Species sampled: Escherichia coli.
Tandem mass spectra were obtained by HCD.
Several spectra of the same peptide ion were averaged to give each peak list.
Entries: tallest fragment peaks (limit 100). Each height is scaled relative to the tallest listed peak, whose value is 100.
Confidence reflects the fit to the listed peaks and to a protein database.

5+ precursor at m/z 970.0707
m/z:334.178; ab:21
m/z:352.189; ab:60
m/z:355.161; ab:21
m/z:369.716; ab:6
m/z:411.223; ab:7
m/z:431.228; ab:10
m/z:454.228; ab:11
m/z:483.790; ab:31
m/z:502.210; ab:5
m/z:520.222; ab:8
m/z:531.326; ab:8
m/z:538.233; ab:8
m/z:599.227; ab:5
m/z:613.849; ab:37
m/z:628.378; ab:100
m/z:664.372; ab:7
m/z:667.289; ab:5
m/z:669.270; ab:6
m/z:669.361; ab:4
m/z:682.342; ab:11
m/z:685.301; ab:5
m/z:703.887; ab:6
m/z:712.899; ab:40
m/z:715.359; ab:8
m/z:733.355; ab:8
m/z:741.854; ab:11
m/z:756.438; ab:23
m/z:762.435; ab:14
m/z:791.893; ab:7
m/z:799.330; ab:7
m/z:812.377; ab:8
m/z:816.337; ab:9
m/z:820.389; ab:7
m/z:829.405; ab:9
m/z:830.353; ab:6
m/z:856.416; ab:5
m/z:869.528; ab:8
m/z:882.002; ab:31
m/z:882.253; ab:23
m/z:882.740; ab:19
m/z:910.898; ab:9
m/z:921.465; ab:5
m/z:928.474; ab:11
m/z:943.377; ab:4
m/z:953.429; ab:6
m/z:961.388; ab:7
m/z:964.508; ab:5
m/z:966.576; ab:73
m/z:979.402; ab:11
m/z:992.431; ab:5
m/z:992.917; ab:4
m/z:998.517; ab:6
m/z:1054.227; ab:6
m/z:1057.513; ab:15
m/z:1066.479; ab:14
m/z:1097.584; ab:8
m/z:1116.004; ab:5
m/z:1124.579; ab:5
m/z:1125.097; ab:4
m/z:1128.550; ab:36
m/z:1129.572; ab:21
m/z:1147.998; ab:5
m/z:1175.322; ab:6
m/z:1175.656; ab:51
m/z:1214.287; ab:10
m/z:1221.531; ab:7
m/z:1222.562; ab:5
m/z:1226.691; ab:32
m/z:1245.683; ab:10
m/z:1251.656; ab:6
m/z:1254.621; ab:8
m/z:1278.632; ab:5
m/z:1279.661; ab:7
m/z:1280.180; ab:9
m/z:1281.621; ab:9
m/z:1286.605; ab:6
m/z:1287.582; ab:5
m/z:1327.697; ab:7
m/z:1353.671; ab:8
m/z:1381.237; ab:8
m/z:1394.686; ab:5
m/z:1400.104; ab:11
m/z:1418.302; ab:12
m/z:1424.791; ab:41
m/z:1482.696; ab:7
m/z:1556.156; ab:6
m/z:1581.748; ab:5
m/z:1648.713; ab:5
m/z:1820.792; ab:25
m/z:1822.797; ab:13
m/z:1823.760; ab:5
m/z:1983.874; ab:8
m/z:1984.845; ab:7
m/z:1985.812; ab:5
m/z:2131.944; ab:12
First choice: FMSTAMFYPC[Carbamidomethyl]N[Deamidated]YGYINHTLSLDGDPVDVLVPTPYPLQPGSVIR, probability 50%; alternatively FMSTAMFYPC[Carbamidomethyl]NYGYIN[Deamidated]HTLSLDGDPVDVLVPTPYPLQPGSVIR, probability 40%
Organism: Escherichia coli
Peaks accounted for, taking the likeliest candidate: y_5 (531.326); y_6 (628.378); y_7 (756.438); y_8 (869.528); y_9 (966.576); y_9²⁺ (483.790); y_11 (1226.691); y_11²⁺ (613.849); y_12²⁺ (664.372); y_13 (1424.791); y_13²⁺ (712.899); y_14²⁺ (762.435); b_5 (538.233); b_6 (669.270); b_7 (816.337); b_8 (979.402); b_27²⁺ (1556.156); y_7-H2O²⁺ (369.716); y_13-H2O²⁺ (703.887); b_5-H2O (520.222); b_8-H2O (961.388); b_19-H2O²⁺ (1147.998); int GYI (334.178); int PVDV (411.223); int PTPYPL (669.361)